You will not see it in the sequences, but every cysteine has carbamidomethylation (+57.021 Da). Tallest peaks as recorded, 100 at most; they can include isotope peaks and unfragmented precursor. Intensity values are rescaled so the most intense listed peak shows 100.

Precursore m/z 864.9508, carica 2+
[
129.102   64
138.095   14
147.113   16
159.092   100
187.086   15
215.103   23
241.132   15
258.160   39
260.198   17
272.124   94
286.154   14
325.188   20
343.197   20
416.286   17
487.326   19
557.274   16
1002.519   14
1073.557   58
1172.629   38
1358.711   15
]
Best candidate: VDGVWVANDTNAAGVIK [secure, 99%]
PTMs: none; Measured neutral mass: 1727.887 Da
Assignments: 147.113 [y1]; 260.198 [y2]; 416.286 [y4]; 487.326 [y5]; 1002.519 [y10]; 1073.557 [y11]; 1172.629 [y12]; 1358.711 [y13]; 215.103 [b2]; 272.124 [b3]; 557.274 [b5]; 129.102 [y1-H2O]; 258.160 [int VW-CO]; 286.154 [int VW]; 159.092 [imm(W)]

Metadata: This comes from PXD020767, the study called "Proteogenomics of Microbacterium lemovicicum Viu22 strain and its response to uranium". The sample derives from Microbacterium sp. LEw-1055. Experimental condition: strain: Viu22. The peptides result from digestion with trypsin. Analysis was carried out on Q Exactive HF.